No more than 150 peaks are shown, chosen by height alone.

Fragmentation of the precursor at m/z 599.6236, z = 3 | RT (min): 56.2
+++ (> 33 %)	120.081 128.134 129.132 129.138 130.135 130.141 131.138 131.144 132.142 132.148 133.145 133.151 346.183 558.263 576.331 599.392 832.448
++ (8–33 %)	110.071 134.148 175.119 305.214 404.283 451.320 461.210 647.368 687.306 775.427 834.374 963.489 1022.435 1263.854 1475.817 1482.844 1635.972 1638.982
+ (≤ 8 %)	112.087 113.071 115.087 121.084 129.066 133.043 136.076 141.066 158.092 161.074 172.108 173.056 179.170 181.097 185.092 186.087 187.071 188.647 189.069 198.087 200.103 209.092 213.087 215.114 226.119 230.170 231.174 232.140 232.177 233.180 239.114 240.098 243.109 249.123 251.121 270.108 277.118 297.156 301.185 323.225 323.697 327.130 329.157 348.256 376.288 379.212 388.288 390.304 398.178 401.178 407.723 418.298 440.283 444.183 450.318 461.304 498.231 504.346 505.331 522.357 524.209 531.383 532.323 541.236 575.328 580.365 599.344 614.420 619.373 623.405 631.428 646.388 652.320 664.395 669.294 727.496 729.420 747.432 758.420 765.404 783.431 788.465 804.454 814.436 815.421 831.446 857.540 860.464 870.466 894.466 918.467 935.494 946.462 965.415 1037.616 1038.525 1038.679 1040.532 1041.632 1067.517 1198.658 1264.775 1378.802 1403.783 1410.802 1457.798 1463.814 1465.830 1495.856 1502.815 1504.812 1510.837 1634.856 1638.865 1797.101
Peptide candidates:
1. (tmtpro)-VGDAQGMFEPDGGGR - very strong
Mods: a TMTpro tag on the N-terminus; Formula: C69[13C]7H118N20[15N]2O26S; Calculated mass: 1795.8484 Da; Share of listed intensity explained: 72%; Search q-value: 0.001; Protein match: Sodium/calcium exchanger 2 (Slc8a2, P48768); Location: 487-501; Order not shown by the fragments: none
Fragment matches: immonium R-NH3 at 112.087; immonium F at 120.081; immonium F iso1 at 121.084; reporter ion at 128.134; reporter ion at 129.132; reporter ion at 129.138; reporter ion at 130.135; reporter ion at 130.141; reporter ion at 131.138; reporter ion at 131.144; reporter ion at 132.142; reporter ion at 132.148; reporter ion at 133.145; reporter ion at 133.151; reporter ion at 134.148; y_1-NH3 at 158.092; int(GM-CO) at 161.074; int(AQ-CO) at 172.108; int(GD) at 173.056; y_1 at 175.119; int(PD-CO) at 185.092; int(QG) at 186.087; int(DA) at 187.071; int(GM) at 189.069; int(AQ) at 200.103; int(PD) at 213.087; y_2-NH3 at 215.114; y_2 at 232.140; int(FE-CO) at 249.123; int(PDG) at 270.108; int(FE) at 277.118; tag ion at 305.214; int(PDGG) at 327.130; y_4-NH3 at 329.157; y_4 at 346.183; a_1 at 376.288; b_1 at 404.283; y_5-NH3 at 444.183; y_5 at 461.210; b_2 at 461.304; y_6-NH3 at 541.236; y_6 at 558.263; b_3 at 576.331; a_4 at 619.373; b_4 at 647.368; y_7-H2O at 669.294; y_7 at 687.306; a_5 at 747.432; b_5 at 775.427; a_6 at 804.454; b_6-H2O at 814.436; b_6-NH3 at 815.421; b_6 at 832.448; y_8 at 834.374; a_7 at 935.494; b_7-NH3 at 946.462; b_7 at 963.489; y_9 at 965.415; y_10 at 1022.435

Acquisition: organism=Rattus norvegicus. Sample details: material: hippocampus; time: aged (70 weeks old at start); tmt mix: ethanol gavage and water gavage rats; fraction: 16. Proteolysis: trypsin. Spectrometer: Q Exactive HF.